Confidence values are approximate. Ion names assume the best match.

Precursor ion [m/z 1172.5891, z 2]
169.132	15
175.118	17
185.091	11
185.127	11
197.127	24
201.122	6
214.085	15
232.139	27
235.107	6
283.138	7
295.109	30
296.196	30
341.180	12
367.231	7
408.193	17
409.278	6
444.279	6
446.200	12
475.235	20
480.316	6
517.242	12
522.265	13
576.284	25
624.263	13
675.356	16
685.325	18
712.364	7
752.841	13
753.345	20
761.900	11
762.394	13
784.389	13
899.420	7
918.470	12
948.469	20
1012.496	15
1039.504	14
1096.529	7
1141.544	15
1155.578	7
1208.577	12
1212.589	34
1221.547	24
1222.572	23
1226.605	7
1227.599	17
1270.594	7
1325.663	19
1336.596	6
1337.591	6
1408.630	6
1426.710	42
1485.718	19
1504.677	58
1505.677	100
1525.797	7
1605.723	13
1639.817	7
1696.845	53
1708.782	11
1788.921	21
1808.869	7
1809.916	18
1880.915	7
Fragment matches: 175.118 y1+ +R | 522.265 y4+ +AFE | 685.325 y5+ +Y | 784.389 y6+ +V | 899.420 y7+ +D | 1012.496 y8+ +L | 1141.544 y9+ +E | 1212.589 y10+ +A | 1325.663 y11+ +L | 1426.710 y12+ +T | 1525.797 y13+ +V | 1639.817 y14+ +N | 1696.845 y15+ +G | 1809.916 y16+ +L | 918.470 b10+ | 283.138 b4-H2O+ | 446.200 b5-H2O+ | 517.242 b6-H2O+
Interpretation: AASAYALGNVTLAELDVYAFER [99%]
Mods: none
Monoisotopic mass: 2343.1747 Da
Intensity explained: 30%
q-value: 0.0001
From protein: Cyclic nucleotide-binding domain-containing protein (TRIADDRAFT_28339, B3S3K3)
Precursor neutral mass: 2343.164 Da
Order not fixed by the main ion series: A1-A6, A19-E21

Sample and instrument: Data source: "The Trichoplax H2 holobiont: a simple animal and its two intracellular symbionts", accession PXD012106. Biological source: Trichoplax sp. H2. Recorded for this sample: material: whole animals. Digestion enzyme: trypsin. The peptide ions were fragmented by HCD; the mass spectrometer was Q Exactive.